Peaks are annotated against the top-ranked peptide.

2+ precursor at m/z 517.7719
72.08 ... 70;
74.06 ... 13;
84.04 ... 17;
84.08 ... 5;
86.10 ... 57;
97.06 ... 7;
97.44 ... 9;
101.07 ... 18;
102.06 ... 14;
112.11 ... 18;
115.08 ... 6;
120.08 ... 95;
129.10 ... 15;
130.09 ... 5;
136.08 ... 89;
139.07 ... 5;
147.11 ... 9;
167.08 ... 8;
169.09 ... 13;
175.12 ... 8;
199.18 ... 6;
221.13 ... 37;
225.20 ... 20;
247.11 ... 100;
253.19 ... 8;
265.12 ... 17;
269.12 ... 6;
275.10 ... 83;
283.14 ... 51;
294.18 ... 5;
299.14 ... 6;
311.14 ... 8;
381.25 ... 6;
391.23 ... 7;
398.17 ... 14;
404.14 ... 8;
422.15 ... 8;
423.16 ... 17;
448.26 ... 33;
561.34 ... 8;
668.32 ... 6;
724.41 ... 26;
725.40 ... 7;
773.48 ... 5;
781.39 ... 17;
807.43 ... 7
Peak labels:
m/z 147.11: y1 +K
m/z 294.18: y2 +F
m/z 391.23: y3 +P
m/z 448.26: y4 +G
m/z 561.34: y5 +L
m/z 724.41: y6 +Y
m/z 311.14: b2 +FY
m/z 129.10: y1-H2O
m/z 130.09: y1-NH3
m/z 283.14: a2
m/z 84.08: imm(K-NH3)
m/z 86.10: imm(L/I)
m/z 120.08: imm(F)
m/z 136.08: imm(Y)
Shortlist:
1. FYYLGPFK (prob. 0.99)
Modified residues: none; Monoisotopic mass: 1033.5273 Da; Intensity explained: 42%; Protein's organism: Mus musculus; Neutral mass: 1033.529 Da

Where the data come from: This sample is of Mus musculus origin. Experimental condition: material: whole brain lysate immunoprecipitate; treatment: control IgG IP; extract: gel plug in-gel tryptic digest. The protease here was trypsin. Instrument | Q Exactive Plus.